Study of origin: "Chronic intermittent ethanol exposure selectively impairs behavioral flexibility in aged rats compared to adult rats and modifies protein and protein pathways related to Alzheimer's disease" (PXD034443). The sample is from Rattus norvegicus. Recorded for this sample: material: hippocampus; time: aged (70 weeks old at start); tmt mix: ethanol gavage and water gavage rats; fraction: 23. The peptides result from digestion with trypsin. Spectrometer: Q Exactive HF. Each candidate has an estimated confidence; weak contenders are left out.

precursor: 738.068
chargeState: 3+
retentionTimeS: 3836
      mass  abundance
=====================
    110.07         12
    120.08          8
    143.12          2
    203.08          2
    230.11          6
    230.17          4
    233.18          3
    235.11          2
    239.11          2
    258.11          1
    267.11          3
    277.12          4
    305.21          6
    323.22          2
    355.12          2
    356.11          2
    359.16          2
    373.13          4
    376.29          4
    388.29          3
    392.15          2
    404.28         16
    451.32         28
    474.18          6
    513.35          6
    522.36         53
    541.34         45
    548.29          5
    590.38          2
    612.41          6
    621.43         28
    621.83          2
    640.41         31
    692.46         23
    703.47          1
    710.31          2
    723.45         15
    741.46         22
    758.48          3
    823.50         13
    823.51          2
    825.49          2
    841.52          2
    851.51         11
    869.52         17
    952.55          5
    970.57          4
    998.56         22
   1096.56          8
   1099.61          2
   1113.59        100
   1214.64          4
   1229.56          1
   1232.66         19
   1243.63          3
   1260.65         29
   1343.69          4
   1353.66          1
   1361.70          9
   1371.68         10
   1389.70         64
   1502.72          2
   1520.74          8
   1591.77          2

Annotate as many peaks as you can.
110.07 imm(H)
120.08 imm(F)
203.08 internal-MA
230.11 internal-TQ
258.11 internal-QE
277.12 internal-FE
305.21 cleaved tag
355.12 internal-QED-18
359.16 internal-TQE
373.13 internal-QED
376.29 a1
392.15 internal-EDF
404.28 b1
451.32 y1
474.18 internal-TQED
513.35 a2
522.36 y2
541.34 b2
548.29 b7-18(2+)
612.41 a3
621.43 y3
621.83 b8-18(2+)
640.41 b3
692.46 y4
723.45 b4-18
741.46 b4
823.50 y5
841.52 a5
851.51 b5-18
869.52 b5
952.55 y6
970.57 a6
998.56 b6
1096.56 b7-17
1099.61 y7
1113.59 b7
1214.64 y8
1232.66 a8
1243.63 b8-17
1260.65 b8
1343.69 y9
1361.70 a9
1371.68 b9-18
1389.70 b9
1502.72 b10-18
1520.74 b10
1591.77 b11

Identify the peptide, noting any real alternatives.
[+304.2071]-VHVTQEDFEMAVAK[+304.2071]
Confidence in the match: firm